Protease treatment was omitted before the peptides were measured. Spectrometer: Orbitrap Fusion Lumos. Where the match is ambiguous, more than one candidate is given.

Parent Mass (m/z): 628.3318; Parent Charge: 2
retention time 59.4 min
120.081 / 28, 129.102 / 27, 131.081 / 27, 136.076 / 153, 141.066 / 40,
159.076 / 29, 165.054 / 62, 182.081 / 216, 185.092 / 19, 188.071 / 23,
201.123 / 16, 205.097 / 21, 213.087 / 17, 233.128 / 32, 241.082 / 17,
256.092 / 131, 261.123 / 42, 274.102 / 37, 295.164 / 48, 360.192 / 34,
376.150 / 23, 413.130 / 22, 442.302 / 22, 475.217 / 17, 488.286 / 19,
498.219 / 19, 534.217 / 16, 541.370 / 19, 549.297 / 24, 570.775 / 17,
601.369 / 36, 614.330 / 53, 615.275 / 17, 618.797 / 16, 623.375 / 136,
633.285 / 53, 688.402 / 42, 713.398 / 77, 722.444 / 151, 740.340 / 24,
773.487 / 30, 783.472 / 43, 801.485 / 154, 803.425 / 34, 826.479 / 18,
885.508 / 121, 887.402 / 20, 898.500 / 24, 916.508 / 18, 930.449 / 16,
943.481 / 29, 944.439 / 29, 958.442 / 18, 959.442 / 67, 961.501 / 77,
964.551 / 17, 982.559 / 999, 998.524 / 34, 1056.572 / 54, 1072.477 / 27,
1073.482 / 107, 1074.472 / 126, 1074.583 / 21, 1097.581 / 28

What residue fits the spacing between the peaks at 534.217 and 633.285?
The spacing comes out at 99.068. That corresponds to valine (V), residue mass 99.068.

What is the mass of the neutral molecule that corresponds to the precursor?
Applying (m/z − 1.00728) × 2 yields 1254.649 Da.

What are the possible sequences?
ASDPYVKLSLY
Confidence: 0.99

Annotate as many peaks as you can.
131.081 (a2) | 136.076 (imm Y) | 141.066 (b2-H2O) | 159.076 (b2) | 182.081 (y1) | 185.092 (internal DP-CO) | 201.123 (internal LS) | 213.087 (internal DP) | 233.128 (internal PY-CO) | 256.092 (b3-H2O) | 261.123 (internal PY) | 274.102 (b3) | 295.164 (y2) | 360.192 (internal PYV) | 376.150 (internal DPY) | 442.302 (internal KLSL) | 475.217 (internal DPYV) | 488.286 (internal PYVK) | 534.217 (b5) | 549.297 (y9^2) | 601.369 (internal PYVKL) | 615.275 (b6-H2O) | 623.375 (y5) | 633.285 (b6) | 688.402 (internal PYVKLS) | 722.444 (y6) | 885.508 (y7) | 943.481 (b9-H2O) | 961.501 (b9) | 964.551 (y8-H2O) | 982.559 (y8) | 1056.572 (b10-H2O) | 1074.583 (b10) | 1097.581 (y9)

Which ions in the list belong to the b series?
b2, b3, b5, b6, b9 and b10.

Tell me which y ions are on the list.
y1, y2, y5, y6, y7, y8 and y9.

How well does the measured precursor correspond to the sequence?
Calculated m/z 628.3321 implies an error of -0.4 ppm.

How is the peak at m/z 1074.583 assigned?
The peak at m/z 1074.583 is assigned to b10, which represents the first 10 residues (ASDPYVKLSL), charge 1+.